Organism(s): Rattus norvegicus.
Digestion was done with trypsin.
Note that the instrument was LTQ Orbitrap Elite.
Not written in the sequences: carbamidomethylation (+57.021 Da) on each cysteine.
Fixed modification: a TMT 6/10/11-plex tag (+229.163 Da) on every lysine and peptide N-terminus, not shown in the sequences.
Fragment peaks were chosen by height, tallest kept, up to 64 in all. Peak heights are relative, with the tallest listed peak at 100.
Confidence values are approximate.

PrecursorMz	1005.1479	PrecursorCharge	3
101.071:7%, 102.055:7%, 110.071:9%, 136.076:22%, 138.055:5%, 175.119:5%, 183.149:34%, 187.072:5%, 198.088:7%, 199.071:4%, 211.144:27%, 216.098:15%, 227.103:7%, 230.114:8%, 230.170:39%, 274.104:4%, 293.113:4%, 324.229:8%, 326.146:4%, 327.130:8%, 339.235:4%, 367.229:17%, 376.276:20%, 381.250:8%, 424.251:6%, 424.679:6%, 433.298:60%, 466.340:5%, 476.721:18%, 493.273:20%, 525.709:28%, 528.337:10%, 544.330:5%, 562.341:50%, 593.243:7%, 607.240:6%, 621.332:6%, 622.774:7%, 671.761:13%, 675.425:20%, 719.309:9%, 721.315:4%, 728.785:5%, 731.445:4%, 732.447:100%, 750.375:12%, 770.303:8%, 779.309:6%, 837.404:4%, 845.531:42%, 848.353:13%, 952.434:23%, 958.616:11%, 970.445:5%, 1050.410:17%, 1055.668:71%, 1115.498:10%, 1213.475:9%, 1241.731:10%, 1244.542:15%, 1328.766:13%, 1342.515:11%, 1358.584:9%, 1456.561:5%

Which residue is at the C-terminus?
Lysine, i.e. K.

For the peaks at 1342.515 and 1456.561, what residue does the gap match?
The match is asparagine (N): gap 114.046, residue mass 114.043.

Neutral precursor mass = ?
Mass (neutral) 3012.422 Da, computed as (m/z − 1.00728) × 3.

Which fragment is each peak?
732.447 -> y5, 1055.668 -> y8, 433.298 -> y2, 562.341 -> y3, 845.531 -> y6, 230.170 -> cleaved tag, 183.149 -> internal PL-CO, 525.709 -> b8++, 211.144 -> internal PL, 952.434 -> b8-H3PO4, 136.076 -> immonium Y, 675.425 -> y4, 493.273 -> b3-H3PO4, 376.276 -> y1, 476.721 -> b8-H3PO4++, 1050.410 -> b8, 367.229 -> b1, 1244.542 -> b10-H3PO4, 216.098 -> internal NT, 671.761 -> b10++, 848.353 -> b6, 1328.766 -> y11, 750.375 -> b6-H3PO4, 958.616 -> y7, 1342.515 -> b10, 1241.731 -> y10, 528.337 -> y8++, 1115.498 -> b9-H3PO4, 110.071 -> immonium H, 1213.475 -> b9, 719.309 -> b5, 1358.584 -> b11-H3PO4, 770.303 -> b12-H2O++, 381.250 -> internal PLLG, 230.114 -> internal TQ, 324.229 -> internal PLL, 101.071 -> immonium Q, 622.774 -> b10-H3PO4++, 102.055 -> immonium E, 227.103 -> internal EP, 198.088 -> internal NT-H2O, 779.309 -> b12++, 424.679 -> b6++, 621.332 -> b5-H3PO4, 607.240 -> b9++, 424.251 -> b2, 1456.561 -> b11, 187.072 -> internal GE, 544.330 -> y3-H2O, 728.785 -> b11++, 837.404 -> b7-H3PO4, 293.113 -> internal YE, 339.235 -> a1, 274.104 -> internal SGE

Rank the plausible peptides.
HGS[Phospho]GAESDYENTQSGEPLLGLEGK
P(correct): 99%
Close rivals: none found